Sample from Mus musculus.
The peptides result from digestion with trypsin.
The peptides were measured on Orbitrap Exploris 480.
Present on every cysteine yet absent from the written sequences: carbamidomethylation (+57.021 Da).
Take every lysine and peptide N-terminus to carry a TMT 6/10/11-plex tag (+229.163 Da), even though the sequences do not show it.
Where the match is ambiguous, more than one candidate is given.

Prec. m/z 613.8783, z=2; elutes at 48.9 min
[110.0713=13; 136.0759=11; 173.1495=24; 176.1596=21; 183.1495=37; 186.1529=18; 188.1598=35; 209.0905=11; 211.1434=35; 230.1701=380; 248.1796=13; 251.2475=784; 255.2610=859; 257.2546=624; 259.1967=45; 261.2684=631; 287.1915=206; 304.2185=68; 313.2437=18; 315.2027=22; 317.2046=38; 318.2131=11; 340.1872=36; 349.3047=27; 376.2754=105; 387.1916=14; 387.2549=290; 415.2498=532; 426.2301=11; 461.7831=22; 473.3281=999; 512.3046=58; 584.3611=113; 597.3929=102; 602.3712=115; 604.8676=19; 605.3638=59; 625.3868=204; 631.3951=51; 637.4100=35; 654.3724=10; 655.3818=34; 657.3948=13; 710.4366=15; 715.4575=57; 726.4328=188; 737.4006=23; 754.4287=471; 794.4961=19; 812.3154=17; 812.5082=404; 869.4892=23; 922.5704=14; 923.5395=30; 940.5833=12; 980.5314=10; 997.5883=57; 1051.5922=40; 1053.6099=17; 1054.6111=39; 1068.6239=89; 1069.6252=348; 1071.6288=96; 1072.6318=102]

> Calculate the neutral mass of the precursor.
It comes to 1225.742 Da, via (m/z − 1.00728) × 2.

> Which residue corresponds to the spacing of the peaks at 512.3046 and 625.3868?
Peak-to-peak difference 113.0822; matches leucine or isoleucine (L/I), residue mass 113.0841.

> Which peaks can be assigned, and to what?
y1 +K at 376.2754, y2 +P at 473.3281, y3 +E at 602.3712, y4 +L at 715.4575, y5 +P at 812.5082, b1 +G at 287.1915, b2 +Q at 415.2498, b3 +P at 512.3046, b4 +L at 625.3868, b5 +E at 754.4287, y3-H2O at 584.3611, y5-H2O at 794.4961, y6-NH3 at 923.5395, y6-H2O++ at 461.7831, b5-NH3 at 737.4006, a1 at 259.1967, a2 at 387.2549, a4 at 597.3929, a5 at 726.4328, prec-H2O++ at 604.8676, prec-NH3++ at 605.3638, internal-PL-CO at 183.1495, internal-PL at 211.1434, internal-PLE at 340.1872, whole tag at 230.1701

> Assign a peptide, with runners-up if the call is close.
GQPLEPK (secure)

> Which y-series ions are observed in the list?
y1, y2, y3, y4 and y5.

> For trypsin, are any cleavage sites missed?
No.